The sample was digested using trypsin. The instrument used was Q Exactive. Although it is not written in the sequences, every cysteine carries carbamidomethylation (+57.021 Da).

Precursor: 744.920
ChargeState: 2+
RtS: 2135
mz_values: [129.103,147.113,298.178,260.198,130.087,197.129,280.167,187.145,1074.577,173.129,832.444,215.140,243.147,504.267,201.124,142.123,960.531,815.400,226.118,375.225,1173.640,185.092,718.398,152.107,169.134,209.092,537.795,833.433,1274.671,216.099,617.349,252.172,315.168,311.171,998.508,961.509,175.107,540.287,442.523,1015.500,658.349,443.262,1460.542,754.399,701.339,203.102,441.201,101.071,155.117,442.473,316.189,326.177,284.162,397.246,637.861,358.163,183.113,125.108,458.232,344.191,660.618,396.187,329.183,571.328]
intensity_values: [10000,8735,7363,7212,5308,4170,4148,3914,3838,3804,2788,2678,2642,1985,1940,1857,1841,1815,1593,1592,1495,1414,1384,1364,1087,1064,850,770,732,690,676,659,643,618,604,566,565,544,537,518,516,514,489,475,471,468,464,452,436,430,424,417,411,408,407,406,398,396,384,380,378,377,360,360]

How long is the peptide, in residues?
Number of residues: 13.

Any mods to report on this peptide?
No modifications to list.

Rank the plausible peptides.
- LTTVNKNTIEDLK	0.99

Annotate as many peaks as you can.
| m/z | ion |
|---|---|
| 129.103 | y1-H2O |
| 130.087 | y1-NH3 |
| 147.113 | y1 |
| 173.129 | int. TV-CO |
| 175.107 | int. TT-CO |
| 183.113 | int. TV-H2O |
| 185.092 | int. TT-H2O |
| 187.145 | a2 |
| 197.129 | b2-H2O |
| 201.124 | int. TV |
| 203.102 | int. TT |
| 215.140 | b2 |
| 216.099 | int. NT |
| 243.147 | int. NK |
| 260.198 | y2 |
| 298.178 | b3-H2O |
| 311.171 | int. NTI-H2O |
| 315.168 | int. TVN |
| 316.189 | b3 |
| 329.183 | int. NTI |
| 344.191 | int. KNT |
| 358.163 | int. IED |
| 375.225 | y3 |
| 397.246 | b4-H2O |
| 443.262 | int. TVNK |
| 504.267 | y4 |
| 537.795 | y9++ |
| 617.349 | y5 |
| 637.861 | y11++ |
| 718.398 | y6 |
| 754.399 | b7-NH3 |
| 815.400 | y7-NH3 |
| 832.444 | y7 |
| 960.531 | y8 |
| 1074.577 | y9 |
| 1173.640 | y10 |
| 1274.671 | y11 |

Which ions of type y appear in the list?
y1, y2, y3, y4, y5, y6, y7, y8, y9, y10 and y11.

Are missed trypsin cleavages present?
1 missed, following K6.